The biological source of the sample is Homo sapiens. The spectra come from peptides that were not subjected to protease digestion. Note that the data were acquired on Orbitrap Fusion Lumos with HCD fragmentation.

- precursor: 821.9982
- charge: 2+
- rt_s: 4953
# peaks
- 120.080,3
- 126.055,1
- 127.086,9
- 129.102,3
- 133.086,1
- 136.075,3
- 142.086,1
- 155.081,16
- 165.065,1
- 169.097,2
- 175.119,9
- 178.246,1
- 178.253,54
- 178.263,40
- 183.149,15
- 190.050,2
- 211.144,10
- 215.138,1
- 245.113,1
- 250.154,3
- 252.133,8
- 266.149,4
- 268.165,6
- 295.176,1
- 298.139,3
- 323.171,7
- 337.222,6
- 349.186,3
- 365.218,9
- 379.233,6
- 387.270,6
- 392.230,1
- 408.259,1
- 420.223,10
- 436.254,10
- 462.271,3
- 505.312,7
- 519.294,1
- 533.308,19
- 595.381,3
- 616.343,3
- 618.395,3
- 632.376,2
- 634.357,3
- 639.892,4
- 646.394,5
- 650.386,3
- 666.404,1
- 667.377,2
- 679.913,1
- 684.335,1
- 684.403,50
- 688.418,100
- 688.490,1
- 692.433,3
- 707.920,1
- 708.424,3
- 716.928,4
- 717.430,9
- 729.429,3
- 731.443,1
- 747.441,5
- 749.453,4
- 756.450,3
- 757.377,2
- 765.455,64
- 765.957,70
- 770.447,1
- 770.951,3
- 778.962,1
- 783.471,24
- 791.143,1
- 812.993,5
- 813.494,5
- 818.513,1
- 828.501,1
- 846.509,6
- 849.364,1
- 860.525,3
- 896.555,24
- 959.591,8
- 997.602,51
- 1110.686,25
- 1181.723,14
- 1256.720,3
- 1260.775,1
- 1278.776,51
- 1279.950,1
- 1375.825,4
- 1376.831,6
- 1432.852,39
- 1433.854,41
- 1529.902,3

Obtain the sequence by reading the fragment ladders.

The precursor's neutral mass is 1641.982 Da, given m/z 821.9982 and charge 2+.

From a start of water plus a proton (19.018), the y ions read from the C-terminal end:
y1 175.119: +156.101 = R
y3 387.270: +212.151 = a gap, perhaps L/I + V
y? 684.403: +297.133 = residues left unassigned
y? 783.471: +99.068 = V
y? 896.555: +113.084 = L/I
y? 997.602: +101.047 = T
y? 1110.686: +113.084 = L/I
y? 1181.723: +71.037 = A
y? 1278.776: +97.053 = P
y? 1375.825: +97.049 = P
y? 1432.852: +57.027 = G
y? 1529.902: +97.050 = P
Last y ion to whole peptide (MH+): 113.09 = L/I

b series, reading in from the N-terminus, initial value a proton (1.007):
b2 211.144: +210.137 = a gap, perhaps L/I + P
b3 268.165: +57.021 = G
b4 365.218: +97.053 = P
b5 462.271: +97.053 = P
b6 533.308: +71.037 = A
b7 646.394: +113.086 = L/I
b8 747.441: +101.047 = T
b9 860.525: +113.084 = L/I
b10 959.591: +99.066 = V
b? 1256.720: +297.129 = residues left unassigned
From the last b ion to the whole peptide (MH+, less water): 368.26 = residues left unassigned

Combined: LPGPPALTLV[gap 297.129][gap 212.151]R. These steps give only the mass of each gap. Leu and Ile weigh the same, so both are written L.

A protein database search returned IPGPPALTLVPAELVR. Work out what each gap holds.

Gap 297.129 -> PAE (297.132)
Gap 212.151 -> LV (212.152)
Total: 1641.982 Da calculated, 1641.982 Da from the precursor.

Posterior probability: 0.99
Fragment annotation: 688.418 y_13++ | 765.957 y_15++ iso1 | 765.455 y_15++ | 1278.776 y_12 | 997.602 y_9 | 684.403 y_6 | 1433.854 y_14 iso1 | 1432.852 y_14 | 1110.686 y_10 | 783.471 y_7 | 896.555 y_8 | 533.308 b_6 | 155.081 internal-PG | 183.149 a_2 | 1181.723 y_11 | 211.144 b_2 | 420.223 internal-PGPPA | 365.218 b_4 | 175.119 y_1 | 127.086 internal-PG-CO | 959.591 b_10 | 252.133 internal-PGP | 323.171 internal-GPPA | 505.312 a_6 | 387.270 y_3 | 337.222 a_4 | 379.233 internal-PPAL | 1376.831 y_13 iso1 | 268.165 b_3 | 646.394 b_7 | 813.494 parent-H2O++ iso1 | 747.441 b_8 | 812.993 parent-H2O++ | 716.928 y_14++ | 639.892 y_12++ | 266.149 internal-PPA | 1375.825 y_13 | 618.395 a_7 | 349.186 internal-PGPP | 250.154 b_3-H2O | 729.429 b_8-H2O | 1529.902 y_15 | 860.525 b_9 | 298.139 internal-PAE | 756.450 y_15-H2O++ | 462.271 b_5 | 595.381 internal-PALTLV | 1256.720 b_13 | 667.377 y_6-NH3 | 169.097 internal-PA | 1260.775 y_12-H2O | 707.920 y_14-H2O++ | 215.138 internal-LT